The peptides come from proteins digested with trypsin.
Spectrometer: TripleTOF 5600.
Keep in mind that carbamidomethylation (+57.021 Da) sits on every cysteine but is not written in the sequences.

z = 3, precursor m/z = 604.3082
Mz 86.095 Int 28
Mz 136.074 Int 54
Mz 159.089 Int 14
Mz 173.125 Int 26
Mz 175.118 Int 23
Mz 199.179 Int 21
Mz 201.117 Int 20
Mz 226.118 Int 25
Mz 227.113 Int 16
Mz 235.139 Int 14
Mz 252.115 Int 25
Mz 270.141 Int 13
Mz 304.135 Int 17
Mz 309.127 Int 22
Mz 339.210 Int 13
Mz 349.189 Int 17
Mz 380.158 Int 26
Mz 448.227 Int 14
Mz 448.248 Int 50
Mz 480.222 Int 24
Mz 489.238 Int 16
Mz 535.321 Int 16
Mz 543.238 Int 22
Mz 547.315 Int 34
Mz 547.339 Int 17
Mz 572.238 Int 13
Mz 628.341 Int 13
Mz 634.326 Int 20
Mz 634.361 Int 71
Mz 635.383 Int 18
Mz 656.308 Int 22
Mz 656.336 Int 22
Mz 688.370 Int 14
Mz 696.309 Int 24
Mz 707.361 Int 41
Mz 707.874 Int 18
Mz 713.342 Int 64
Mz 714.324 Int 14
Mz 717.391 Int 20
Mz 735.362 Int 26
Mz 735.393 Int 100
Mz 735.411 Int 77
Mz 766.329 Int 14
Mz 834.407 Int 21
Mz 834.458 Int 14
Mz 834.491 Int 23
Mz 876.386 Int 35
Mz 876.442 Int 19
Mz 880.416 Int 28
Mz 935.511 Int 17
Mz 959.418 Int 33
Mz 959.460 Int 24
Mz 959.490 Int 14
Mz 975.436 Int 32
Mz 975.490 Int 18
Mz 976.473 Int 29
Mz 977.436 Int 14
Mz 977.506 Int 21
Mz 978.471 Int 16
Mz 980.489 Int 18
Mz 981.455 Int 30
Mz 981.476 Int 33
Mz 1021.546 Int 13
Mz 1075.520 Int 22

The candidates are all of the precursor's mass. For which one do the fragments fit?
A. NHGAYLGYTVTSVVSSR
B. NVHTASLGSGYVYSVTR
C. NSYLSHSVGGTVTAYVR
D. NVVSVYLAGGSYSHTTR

Option A: NHGAYLGYTVTSVVSSR.

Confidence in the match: 99%
Fragment annotation: 86.095 immonium L/I, 136.074 immonium Y, 175.118 y1+, 309.127 b3+, 349.189 y3+, 380.158 b4+, 448.248 y4+, 480.222 b9-H2O++, 543.238 b5+, 547.315 y5+, 634.361 y6+, 656.308 b6+, 696.309 b7-NH3+, 707.361 y13-H2O++, 707.874 y13-NH3++, 713.342 b7+, 717.391 y7-H2O+, 735.393 y7+, 834.458 y8+, 876.386 b8+, 935.511 y9+, 959.418 b9-H2O+, 977.436 b9+